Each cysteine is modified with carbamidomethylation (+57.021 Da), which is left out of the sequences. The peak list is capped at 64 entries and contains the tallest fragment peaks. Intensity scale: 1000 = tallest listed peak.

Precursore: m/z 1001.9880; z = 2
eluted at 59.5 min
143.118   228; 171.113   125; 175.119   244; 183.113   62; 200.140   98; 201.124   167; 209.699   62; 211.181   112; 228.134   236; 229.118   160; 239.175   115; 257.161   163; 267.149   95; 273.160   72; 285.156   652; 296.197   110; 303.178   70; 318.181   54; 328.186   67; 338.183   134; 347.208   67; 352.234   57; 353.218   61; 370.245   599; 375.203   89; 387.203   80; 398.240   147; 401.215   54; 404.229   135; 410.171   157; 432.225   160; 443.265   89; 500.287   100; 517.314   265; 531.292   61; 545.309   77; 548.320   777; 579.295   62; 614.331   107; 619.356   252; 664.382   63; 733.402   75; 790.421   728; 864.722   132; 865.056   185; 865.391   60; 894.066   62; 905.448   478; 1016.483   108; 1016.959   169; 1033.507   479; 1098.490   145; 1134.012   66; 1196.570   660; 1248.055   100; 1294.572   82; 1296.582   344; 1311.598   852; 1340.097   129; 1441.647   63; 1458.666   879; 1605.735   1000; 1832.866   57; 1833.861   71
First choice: GIGGIFFDYQDGNAPLYR (prob. 99%)
Mods: none; Molecular formula: C93H131N23O27; Theoretical neutral mass: 2001.9585 Da; Mass error: +1.5 ppm; Matched intensity: 74%; Protein match: Oxygen-dependent coproporphyrinogen-III oxidase (hemF, P72848); Position in protein: 193-210; Protein's organism: Synechocystis sp.; Observed mass: 2001.961 Da; Residues the ladder does not order: G1-I2, P15-L16
Peaks accounted for:
ion	m/z
a2	143.118
b2	171.113
y1	175.119
a3	200.140
b3	228.134
a4	257.161
b4	285.156
internal GIF	318.181
y2	338.183
a5	370.245
internal GGIF	375.203
b5	398.240
internal FFD	410.171
a6	517.314
y4-NH3	531.292
b6	545.309
y4	548.320
y5	619.356
y6	733.402
y7	790.421
y8	905.448
y9-NH3	1016.483
y9	1033.507
y10	1196.570
y11-NH3	1294.572
y11	1311.598
y12-NH3	1441.647
y12	1458.666
y13	1605.735
y16	1832.866
y16 iso1	1833.861

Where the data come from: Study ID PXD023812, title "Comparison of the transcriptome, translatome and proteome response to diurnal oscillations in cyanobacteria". In terms of species, the sample is from Synechocystis sp. PCC 6803 substr. GT-I. Experimental condition: strain: PCC 6803 substrain GT-I; material: cells; medium: BG-11; setting: turbidostat photobioreactor, artificial day-night light regime, 7% CO2. Digestion of the proteins employed trypsin. Mass spectrometer Q Exactive HF, fragmentation HCD.